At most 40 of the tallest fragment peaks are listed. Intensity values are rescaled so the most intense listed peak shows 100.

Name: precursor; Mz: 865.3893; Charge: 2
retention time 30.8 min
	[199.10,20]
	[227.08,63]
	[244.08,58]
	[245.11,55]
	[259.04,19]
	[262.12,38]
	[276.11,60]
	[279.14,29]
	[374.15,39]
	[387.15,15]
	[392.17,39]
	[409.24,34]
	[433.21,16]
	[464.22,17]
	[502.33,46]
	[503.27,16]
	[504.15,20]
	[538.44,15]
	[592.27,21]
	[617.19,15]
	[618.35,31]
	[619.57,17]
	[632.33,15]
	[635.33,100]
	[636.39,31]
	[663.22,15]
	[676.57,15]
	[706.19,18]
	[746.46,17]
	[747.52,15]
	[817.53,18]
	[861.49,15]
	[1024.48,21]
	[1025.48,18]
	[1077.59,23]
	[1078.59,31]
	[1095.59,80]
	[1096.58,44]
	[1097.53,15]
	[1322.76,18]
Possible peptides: {"YDANKPATYAPEFQD": 0.99}
Mods: none
Formula: C78H108N18O27
Intensity explained: 52%
Bond coverage: 9 of 14
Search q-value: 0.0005
Organism: Ruminiclostridium cellulolyticum
Specificity: one end was not made by the enzyme
Assigned peaks: 262.12 is y_2+; 409.24 is y_3+; 538.44 is y_4+; 635.33 is y_5+; 706.19 is y_6+; 279.14 is b_2+; 464.22 is b_4+; 592.27 is b_5+; 861.49 is b_8+; 1024.48 is b_9+; 1095.59 is b_10+; 244.08 is y_2-H2O+; 392.17 is y_3-NH3+; 617.19 is y_5-H2O+; 1077.59 is b_10-H2O+; 636.39 is y_5+ 13C; 1025.48 is b_9+ 13C; 1096.58 is b_10+ 13C

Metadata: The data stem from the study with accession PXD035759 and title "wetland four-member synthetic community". Experimental condition: organism: Ruminiclostridium cellulolyticum + Desulfovibrio vulgaris + Methanospirillum hungatei + Methanosaeta concilii; strain: H10 + Hildenborough + JF-1 + GP6; material: cells (quad-culture cell pellet); medium: modified VM medium with 10 g/L cellulose. Proteins were digested with trypsin. Acquired on LTQ Orbitrap Elite with HCD. Fragment tolerance: 0.5 m/z.